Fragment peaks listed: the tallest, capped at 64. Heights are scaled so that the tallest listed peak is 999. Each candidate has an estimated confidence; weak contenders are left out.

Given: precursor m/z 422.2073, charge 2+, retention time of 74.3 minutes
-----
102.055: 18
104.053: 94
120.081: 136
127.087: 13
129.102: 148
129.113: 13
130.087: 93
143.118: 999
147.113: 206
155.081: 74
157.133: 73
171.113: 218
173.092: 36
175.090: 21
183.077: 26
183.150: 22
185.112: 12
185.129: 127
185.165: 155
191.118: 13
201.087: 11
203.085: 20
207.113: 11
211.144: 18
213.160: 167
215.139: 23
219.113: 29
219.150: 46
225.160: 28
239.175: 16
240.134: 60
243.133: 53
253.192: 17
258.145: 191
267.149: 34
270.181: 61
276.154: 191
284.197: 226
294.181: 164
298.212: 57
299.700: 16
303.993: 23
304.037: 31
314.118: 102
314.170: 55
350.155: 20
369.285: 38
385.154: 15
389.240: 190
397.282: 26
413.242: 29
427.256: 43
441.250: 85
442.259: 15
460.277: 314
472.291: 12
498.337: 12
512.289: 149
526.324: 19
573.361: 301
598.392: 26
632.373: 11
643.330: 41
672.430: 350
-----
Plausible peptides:
1. EAMAFFK, 99%
Chemical formula: C40H58N8O10S; Monoisotopic mass: 842.3997 Da; Mass error: +0.5 ppm; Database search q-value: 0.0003; Residues whose order the peaks leave open: E1-A2
Annotation:
ion	m/z
y1	147.113
y2	294.181
y3	441.250
y4	512.289
y5	643.330
b2	201.087
y1-18	129.102
y1-17	130.087
b2-18	183.077
b3-18	314.118
b4-18	385.154
a1	102.055
a2	173.092
int. MAF	350.155
imm. M	104.053
imm. F	120.081
Likely interfering peptide: GIVLALEK, 2+, precursor 421.77. Ions: b2 171.113, b3 270.181, y2 276.154, y3 389.240, y4 460.277, y5 573.361, y6 672.430

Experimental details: The sample under study is from Helicobacter cinaedi CCUG 18818 = ATCC BAA-847. Sample details: strain: ATCC BAA-847. Proteins were digested with trypsin. MS/MS acquired on Q Exactive HF.